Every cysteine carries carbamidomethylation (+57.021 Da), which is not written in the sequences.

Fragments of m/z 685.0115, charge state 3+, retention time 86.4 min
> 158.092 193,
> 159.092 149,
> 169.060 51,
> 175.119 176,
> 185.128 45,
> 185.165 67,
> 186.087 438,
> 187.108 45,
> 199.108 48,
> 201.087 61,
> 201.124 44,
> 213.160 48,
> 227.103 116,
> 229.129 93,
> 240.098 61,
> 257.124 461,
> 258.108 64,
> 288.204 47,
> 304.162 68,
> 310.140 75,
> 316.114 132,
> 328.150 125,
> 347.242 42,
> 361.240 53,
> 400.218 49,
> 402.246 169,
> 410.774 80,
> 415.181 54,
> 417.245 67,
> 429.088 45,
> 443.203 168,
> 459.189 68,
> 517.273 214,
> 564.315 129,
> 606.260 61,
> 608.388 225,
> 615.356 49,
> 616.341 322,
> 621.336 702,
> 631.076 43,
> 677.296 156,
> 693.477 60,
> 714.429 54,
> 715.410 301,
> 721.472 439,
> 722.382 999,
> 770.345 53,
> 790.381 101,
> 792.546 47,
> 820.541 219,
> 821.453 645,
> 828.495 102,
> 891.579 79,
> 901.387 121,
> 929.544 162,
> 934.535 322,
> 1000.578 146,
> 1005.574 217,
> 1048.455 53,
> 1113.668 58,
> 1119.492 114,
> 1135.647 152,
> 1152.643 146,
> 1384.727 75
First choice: NAAWPETMFALVTGFLER (prob. 99%)
Molecular formula: C95H141N23O26S; Precursor mass error: -0.6 ppm; Explained intensity: 64%; Cleavages seen: 15 of 17; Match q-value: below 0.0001; Protein match: NADH pyrophosphatase I of the Nudix family of hydrolases (H16_A2761, Q0K831); Taxon: Cupriavidus necator; Neutral mass: 2052.013 Da
Annotation:
> 158.092 193 <a2>,
> 159.092 149 <Imm-W>,
> 169.060 51 <b2-NH3>,
> 175.119 176 <y1>,
> 185.128 45 <int AL>,
> 185.165 67 <int LV-CO>,
> 186.087 438 <b2>,
> 187.108 45 <?>,
> 199.108 48 <int PE-CO>,
> 201.087 61 <?>,
> 201.124 44 <int VT>,
> 213.160 48 <int LV>,
> 227.103 116 <int PE>,
> 229.129 93 <a3>,
> 240.098 61 <b3-NH3>,
> 257.124 461 <b3>,
> 258.108 64 <?>,
> 288.204 47 <?>,
> 304.162 68 <y2>,
> 310.140 75 <int PET-H2O>,
> 316.114 132 <?>,
> 328.150 125 <int PET>,
> 347.242 42 <?>,
> 361.240 53 <?>,
> 400.218 49 <y3-NH3>,
> 402.246 169 <?>,
> 410.774 80 <?>,
> 415.181 54 <?>,
> 417.245 67 <y3>,
> 429.088 45 <?>,
> 443.203 168 <b4>,
> 459.189 68 <int PETM>,
> 517.273 214 <?>,
> 564.315 129 <y4>,
> 606.260 61 <int PETMF>,
> 608.388 225 <?>,
> 615.356 49 <?>,
> 616.341 322 <?>,
> 621.336 702 <y5>,
> 631.076 43 <?>,
> 677.296 156 <int PETMFA>,
> 693.477 60 <?>,
> 714.429 54 <?>,
> 715.410 301 <?>,
> 721.472 439 <?>,
> 722.382 999 <y6>,
> 770.345 53 <b7>,
> 790.381 101 <?>,
> 792.546 47 <?>,
> 820.541 219 <?>,
> 821.453 645 <y7>,
> 828.495 102 <?>,
> 891.579 79 <?>,
> 901.387 121 <b8>,
> 929.544 162 <?>,
> 934.535 322 <y8>,
> 1000.578 146 <?>,
> 1005.574 217 <y9>,
> 1048.455 53 <b9>,
> 1113.668 58 <?>,
> 1119.492 114 <b10>,
> 1135.647 152 <?>,
> 1152.643 146 <y10>,
> 1384.727 75 <y12>

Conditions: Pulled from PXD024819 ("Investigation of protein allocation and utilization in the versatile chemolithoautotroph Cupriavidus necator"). In terms of species, the sample is from Cupriavidus necator H16. Digested with trypsin. Instrument and fragmentation method: Q Exactive HF, HCD.